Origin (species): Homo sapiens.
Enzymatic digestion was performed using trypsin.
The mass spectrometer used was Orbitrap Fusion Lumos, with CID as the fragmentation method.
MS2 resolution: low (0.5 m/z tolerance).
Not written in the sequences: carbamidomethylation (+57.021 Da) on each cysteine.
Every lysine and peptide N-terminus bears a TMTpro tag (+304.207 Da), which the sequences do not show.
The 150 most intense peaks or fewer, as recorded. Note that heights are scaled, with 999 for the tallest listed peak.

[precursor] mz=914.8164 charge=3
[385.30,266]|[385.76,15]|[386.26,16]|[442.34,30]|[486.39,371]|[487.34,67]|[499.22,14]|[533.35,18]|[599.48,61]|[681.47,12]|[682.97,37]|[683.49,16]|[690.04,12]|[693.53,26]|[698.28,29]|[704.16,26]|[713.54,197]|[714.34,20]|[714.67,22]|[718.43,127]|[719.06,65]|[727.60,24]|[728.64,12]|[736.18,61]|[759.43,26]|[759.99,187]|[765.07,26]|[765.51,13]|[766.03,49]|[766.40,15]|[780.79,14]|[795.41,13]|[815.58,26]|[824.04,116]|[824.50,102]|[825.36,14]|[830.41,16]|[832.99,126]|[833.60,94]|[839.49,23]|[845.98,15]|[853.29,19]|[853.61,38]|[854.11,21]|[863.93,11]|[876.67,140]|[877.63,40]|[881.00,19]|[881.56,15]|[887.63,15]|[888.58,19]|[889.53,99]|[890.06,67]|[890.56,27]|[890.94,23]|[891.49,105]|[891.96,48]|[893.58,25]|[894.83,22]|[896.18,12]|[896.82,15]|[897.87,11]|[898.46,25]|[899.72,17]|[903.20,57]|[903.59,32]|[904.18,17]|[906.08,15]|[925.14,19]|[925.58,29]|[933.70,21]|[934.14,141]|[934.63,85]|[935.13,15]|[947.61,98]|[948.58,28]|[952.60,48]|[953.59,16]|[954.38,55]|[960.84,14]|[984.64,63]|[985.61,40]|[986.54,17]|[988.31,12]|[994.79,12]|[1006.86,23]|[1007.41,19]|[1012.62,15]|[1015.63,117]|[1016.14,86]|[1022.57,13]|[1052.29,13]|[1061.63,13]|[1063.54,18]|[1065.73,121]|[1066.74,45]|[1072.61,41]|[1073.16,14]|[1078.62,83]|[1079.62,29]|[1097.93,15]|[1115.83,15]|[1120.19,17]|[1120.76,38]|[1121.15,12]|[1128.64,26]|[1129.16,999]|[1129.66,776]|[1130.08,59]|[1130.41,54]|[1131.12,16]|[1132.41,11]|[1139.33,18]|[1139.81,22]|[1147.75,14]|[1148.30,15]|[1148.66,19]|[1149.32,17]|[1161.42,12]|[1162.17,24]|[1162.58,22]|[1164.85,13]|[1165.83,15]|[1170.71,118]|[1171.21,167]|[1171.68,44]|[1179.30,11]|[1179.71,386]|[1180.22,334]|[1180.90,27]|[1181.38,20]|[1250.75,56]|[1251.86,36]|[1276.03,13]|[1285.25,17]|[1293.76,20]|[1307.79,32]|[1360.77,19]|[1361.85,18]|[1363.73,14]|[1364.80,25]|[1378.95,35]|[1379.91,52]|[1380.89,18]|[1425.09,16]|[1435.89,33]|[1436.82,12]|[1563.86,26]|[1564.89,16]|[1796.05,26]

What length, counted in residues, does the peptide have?
It contains 21 residues.

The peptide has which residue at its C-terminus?
Arginine [R].

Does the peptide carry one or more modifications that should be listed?
No, none.

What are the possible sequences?
- FQLCVLGQNAQTMAYNITPLR, almost certain, 99%

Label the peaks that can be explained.
mz,ion
1129.16,b17++
1179.71,y10 or b18++
486.39,y4
385.30,y3
713.54,y6
934.14,b14++
876.67,y7
718.43,b10++
832.99,b12++
1065.73,b6
1170.71,b18-H2O++
1015.63,b15++
824.04,b12-H2O++
889.53,b13-H2O++
947.61,y8
934.63,b5-H2O
1078.62,y9
487.34,y4 isotope
599.48,y5
1250.75,b8
952.60,b5
1066.74,b6 isotope
1072.61,b16++
877.63,y7 isotope
853.61,b4
1251.86,b8 isotope
1435.89,b10
1307.79,y11
1079.62,y9 isotope
948.58,y8 isotope
693.53,b3
1563.86,b11
1796.05,b13
1364.80,b9
839.49,y15++
714.34,y6 isotope
953.59,b5 isotope
1564.89,b11 isotope
1436.82,b10 isotope

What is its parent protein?
Cold shock domain-containing protein E1 (CSDE1, O75534), residues 654 to 674.